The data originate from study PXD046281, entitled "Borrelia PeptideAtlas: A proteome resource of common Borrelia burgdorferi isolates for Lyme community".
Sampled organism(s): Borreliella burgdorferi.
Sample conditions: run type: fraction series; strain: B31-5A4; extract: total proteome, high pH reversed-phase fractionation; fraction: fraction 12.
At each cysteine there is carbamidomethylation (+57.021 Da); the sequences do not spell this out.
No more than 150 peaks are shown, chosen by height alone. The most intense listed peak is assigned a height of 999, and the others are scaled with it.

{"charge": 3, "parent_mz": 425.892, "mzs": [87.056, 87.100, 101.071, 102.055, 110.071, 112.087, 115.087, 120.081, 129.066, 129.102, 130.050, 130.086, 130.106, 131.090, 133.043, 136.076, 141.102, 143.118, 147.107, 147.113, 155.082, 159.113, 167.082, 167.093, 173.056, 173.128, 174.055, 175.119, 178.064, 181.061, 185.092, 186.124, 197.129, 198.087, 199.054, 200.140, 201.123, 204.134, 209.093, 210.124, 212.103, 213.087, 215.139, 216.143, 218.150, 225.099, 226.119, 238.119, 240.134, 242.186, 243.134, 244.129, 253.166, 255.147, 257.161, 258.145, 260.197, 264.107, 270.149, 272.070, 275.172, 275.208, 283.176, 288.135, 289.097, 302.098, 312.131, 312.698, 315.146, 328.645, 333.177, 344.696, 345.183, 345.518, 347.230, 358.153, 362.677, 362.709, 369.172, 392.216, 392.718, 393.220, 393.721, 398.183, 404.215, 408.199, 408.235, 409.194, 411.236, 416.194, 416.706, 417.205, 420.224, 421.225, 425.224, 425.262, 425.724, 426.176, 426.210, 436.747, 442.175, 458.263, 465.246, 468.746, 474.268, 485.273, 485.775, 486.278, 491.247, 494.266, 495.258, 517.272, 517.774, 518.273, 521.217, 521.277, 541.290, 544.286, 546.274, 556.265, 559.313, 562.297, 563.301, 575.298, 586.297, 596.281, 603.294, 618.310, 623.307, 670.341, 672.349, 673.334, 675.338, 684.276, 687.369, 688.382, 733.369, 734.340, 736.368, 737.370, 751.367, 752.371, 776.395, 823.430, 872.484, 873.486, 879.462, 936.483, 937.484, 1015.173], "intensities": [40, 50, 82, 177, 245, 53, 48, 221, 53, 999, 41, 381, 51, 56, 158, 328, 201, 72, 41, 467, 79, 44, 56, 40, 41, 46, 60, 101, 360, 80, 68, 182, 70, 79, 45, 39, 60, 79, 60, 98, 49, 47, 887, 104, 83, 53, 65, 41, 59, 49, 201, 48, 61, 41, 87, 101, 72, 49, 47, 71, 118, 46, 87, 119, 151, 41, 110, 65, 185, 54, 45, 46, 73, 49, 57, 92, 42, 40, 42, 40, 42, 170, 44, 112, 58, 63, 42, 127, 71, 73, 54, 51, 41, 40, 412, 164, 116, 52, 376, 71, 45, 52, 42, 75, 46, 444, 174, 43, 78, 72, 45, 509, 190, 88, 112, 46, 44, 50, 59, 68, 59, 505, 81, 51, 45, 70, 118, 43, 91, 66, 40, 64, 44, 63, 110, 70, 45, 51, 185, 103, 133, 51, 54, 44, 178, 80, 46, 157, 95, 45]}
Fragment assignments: y1 +K = 147.113; y2 +L = 260.197; y3 +S = 347.230; y4 +M(+15.99) = 494.266; y5 +E = 623.307; y6 +Q = 751.367; y7 +K = 879.462; y8 +G = 936.483; y8^2 = 468.746; y9^2 +P = 517.272; y9^3 = 345.183; b2 +IE = 243.134; y1-18 = 129.102; y1-17 = 130.086; y2-18 = 242.186; y5-64 = 559.313; y6-64 = 687.369; y6-17 = 734.340; y8-64 = 872.484; y8-64^2 = 436.747; y9-64^2 = 485.273; a2 = 215.139; internal-PGK = 283.176; internal-PGKQ = 411.236; imm Q = 101.071; imm E = 102.055; y1-18 13C = 130.106; y1-17 13C = 131.090; a2 13C = 216.143; y9^3 13C = 345.518; y9-64^2 13C = 485.775; y9-64^2 13C2 = 486.278; y9^2 13C = 517.774; y9^2 13C2 = 518.273; y6-64 13C = 688.382; y6 13C = 752.371; y8-64 13C = 873.486; y8 13C = 937.484
Suggested sequence: IEPGKQEM(+15.99)SLK (secure, 99%)
Modified residues: oxidation on M8 | Intensity explained: 40% | Observed mass: 1274.654 Da | Order taken from the database: I1-E2